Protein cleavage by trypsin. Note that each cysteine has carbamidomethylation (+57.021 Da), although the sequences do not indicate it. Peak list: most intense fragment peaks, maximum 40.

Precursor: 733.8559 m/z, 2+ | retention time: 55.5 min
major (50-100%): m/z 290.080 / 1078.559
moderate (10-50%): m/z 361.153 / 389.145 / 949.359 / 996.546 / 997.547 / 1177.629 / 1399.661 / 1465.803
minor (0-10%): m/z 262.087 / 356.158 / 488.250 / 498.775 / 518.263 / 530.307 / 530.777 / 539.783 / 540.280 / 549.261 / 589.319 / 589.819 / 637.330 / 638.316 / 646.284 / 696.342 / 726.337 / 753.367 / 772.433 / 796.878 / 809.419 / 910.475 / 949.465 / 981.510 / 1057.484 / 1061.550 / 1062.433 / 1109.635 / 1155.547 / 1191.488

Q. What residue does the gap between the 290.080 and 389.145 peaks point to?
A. Gap: 99.065 | Match: valine (V) | Residue mass: 99.068

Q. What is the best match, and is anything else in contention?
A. CEVPATLFEICK
Confidence: confident

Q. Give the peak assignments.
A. 262.087 a2; 290.080 b2; 361.153 a3; 389.145 b3; 530.777 y9-18^2+; 539.783 y9^2+; 540.280 y9^2+ 13C; 549.261 y4; 589.319 y10^2+; 589.819 y10^2+ 13C; 696.342 y5; 753.367 b7-18; 809.419 y6; 910.475 y7; 981.510 y8; 1061.550 y9-17; 1078.559 y9; 1177.629 y10

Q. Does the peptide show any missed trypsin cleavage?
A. Count: 0.